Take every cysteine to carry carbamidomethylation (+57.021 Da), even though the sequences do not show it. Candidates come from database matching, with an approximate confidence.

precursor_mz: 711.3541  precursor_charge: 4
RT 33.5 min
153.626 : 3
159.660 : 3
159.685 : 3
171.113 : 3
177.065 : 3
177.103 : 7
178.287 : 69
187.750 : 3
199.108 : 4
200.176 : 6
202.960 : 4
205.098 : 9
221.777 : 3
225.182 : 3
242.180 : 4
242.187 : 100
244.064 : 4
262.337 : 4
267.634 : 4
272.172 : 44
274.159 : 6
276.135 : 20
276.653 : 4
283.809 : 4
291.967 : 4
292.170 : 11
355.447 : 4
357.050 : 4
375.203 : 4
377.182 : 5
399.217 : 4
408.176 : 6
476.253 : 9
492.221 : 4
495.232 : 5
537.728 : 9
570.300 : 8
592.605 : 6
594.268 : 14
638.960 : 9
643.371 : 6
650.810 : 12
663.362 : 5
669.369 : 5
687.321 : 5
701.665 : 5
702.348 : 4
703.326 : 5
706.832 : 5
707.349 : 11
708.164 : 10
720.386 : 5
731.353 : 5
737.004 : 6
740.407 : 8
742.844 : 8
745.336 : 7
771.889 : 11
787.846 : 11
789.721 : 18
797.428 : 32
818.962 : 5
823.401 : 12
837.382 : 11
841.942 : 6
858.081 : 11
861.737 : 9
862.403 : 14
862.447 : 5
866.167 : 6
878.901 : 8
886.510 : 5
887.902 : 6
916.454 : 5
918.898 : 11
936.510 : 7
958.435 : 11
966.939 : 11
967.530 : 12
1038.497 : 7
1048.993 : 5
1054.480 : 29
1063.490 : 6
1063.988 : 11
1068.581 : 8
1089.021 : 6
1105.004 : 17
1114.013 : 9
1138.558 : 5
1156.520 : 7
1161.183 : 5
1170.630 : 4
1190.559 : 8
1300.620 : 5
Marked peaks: 570.300 is y5, 669.369 is y6, 740.407 is y7, 797.428 is y8, 399.217 is y8²⁺, 967.530 is y10, 1068.581 is y11, 663.362 is y14²⁺, 771.889 is y16²⁺, 408.176 is b7²⁺, 537.728 is b9²⁺, 594.268 is b10²⁺, 1300.620 is b11, 650.810 is b11²⁺, 787.846 is b14²⁺, 837.382 is b15²⁺, 887.902 is b16²⁺, 966.939 is b18²⁺, 701.665 is b20³⁺, 878.901 is b16-H2O²⁺, 958.435 is b18-NH3²⁺, 199.108 is a2
Best candidate: PEANHEHVCLLGCGVTTGIGAVHNTAK
Match probability: 0.99
Modified residues: only the fixed ones; Precursor error: +7.8 ppm; Intensity explained: 23%; Backbone bonds with an ion: 14 of 26; From protein: S-(hydroxymethyl)glutathione dehydrogenase (frmA, Q8X5J4); Residues: 157-183; Taxon: Escherichia coli; Order taken from the database: P1-H7, V8-C9, G12-C13, H23-K27

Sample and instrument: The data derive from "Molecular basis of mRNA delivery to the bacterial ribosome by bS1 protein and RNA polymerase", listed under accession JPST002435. The sample was taken from Escherichia coli. Sample details: fraction: peptide SEC fraction 7. The protein sample was treated with trypsin for digestion. Instrument used: Orbitrap Fusion Lumos. Fragmentation used: HCD.